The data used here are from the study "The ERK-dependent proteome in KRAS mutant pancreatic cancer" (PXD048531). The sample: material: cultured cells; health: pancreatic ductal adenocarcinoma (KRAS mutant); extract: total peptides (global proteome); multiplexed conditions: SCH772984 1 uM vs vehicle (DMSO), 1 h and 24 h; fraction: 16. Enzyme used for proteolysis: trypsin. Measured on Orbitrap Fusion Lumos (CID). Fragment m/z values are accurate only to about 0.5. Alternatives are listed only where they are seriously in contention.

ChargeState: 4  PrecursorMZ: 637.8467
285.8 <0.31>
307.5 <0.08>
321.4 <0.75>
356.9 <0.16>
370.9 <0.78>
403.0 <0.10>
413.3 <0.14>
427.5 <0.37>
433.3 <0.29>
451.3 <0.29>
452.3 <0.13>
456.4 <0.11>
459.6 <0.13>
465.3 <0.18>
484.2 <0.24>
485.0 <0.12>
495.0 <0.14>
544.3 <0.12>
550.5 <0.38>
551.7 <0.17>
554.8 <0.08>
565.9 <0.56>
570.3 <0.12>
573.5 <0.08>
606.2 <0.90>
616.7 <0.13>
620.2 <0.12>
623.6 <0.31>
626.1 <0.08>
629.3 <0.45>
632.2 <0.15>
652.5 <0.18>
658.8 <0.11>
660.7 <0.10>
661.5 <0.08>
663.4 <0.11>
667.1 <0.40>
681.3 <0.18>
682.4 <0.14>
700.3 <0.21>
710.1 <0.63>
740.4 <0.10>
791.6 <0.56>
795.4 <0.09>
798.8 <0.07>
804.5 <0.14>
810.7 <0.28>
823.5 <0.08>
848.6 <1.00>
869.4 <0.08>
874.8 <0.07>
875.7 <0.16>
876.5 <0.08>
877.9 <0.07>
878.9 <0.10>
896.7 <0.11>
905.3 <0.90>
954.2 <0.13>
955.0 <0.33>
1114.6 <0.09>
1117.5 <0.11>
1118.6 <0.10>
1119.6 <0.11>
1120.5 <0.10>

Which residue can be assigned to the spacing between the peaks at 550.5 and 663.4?
They sit 112.9 apart, and that matches leucine or isoleucine (L/I) (residue mass 113.1).

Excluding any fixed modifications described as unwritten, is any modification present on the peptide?
Yes. To report: a TMTpro tag on the N-terminus and a TMTpro tag on K17.

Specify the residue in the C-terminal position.
Residue: lysine (K).

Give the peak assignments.
y1+ at 451.3, y2+ at 550.5, y3+ at 663.4, y5++ at 465.3, y7++ at 573.5, y9++ at 652.5, y10++ at 710.1, y11++ at 791.6, y12++ at 848.6, y13++ at 905.3, y15+++ at 660.7, b1+ at 433.3, b2+ at 570.3, b2++ at 285.8, b3++ at 321.4, b4+ at 740.4, b4++ at 370.9, b5++ at 427.5, b7++ at 565.9, b8++ at 623.6, b9++ at 658.8, b12++ at 810.7, b13++ at 874.8, b14+++ at 629.3, b15+++ at 667.1

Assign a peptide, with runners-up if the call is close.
{"[TMTpro]-QHAVINYDASTDEHLVK[TMTpro]": "99%"}

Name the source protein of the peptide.
Centrosomal protein of 170 kDa (CEP170, Q5SW79), residues 42 to 58.

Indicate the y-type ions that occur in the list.
y1, y2, y3, y5, y7, y9, y10, y11, y12, y13 and y15.

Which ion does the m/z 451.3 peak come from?
m/z: 451.3 | Ion: y1+ | Description: the last residue (K), charge 1+

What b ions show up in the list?
b1, b2, b3, b4, b5, b7, b8, b9, b12, b13, b14 and b15.